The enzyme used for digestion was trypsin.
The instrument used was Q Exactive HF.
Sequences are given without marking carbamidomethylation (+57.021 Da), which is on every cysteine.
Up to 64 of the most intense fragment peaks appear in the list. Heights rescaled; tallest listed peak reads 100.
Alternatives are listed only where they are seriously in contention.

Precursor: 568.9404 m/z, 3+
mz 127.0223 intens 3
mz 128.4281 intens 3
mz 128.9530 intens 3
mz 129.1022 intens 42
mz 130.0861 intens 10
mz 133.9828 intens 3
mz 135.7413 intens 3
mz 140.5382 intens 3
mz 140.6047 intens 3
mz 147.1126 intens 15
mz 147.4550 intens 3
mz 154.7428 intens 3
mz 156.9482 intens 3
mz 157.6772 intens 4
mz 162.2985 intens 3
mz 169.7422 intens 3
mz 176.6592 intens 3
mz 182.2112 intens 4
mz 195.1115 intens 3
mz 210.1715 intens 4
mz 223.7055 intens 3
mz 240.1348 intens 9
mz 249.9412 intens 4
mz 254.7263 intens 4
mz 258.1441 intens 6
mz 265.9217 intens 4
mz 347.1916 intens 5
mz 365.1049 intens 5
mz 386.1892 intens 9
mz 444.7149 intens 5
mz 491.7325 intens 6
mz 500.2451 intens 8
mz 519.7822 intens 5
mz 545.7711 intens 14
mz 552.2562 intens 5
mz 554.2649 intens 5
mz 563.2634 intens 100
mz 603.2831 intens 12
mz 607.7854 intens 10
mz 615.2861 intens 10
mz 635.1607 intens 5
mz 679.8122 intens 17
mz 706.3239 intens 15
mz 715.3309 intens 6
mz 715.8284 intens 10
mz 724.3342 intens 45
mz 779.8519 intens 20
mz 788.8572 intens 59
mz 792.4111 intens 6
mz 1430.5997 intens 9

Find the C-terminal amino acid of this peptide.
The residue is lysine (K).

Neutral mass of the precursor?
Result 1703.799 Da; calc: (m/z − 1.00728) × 3.

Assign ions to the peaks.
precursor-NH3^3 at 563.26, y13^2 at 788.86, y12^2 at 724.33, y1-H2O at 129.10, b13^2 at 779.85, b11^2 at 679.81, y6 at 706.32, y1 at 147.11, y9^2 at 545.77, y10^2 at 603.28, y12-NH3^2 at 715.83, y1-NH3 at 130.09, b10^2 at 615.29, b6^2 at 386.19, b2-H2O at 240.13, b4 at 500.25, b12^2 at 715.33, b8-NH3^2 at 491.73, b2 at 258.14, y3 at 347.19

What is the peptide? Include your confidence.
  KENQDRIDTEEAEK [0.99]

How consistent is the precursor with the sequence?
+1.8 ppm, based on a calculated m/z of 568.9394.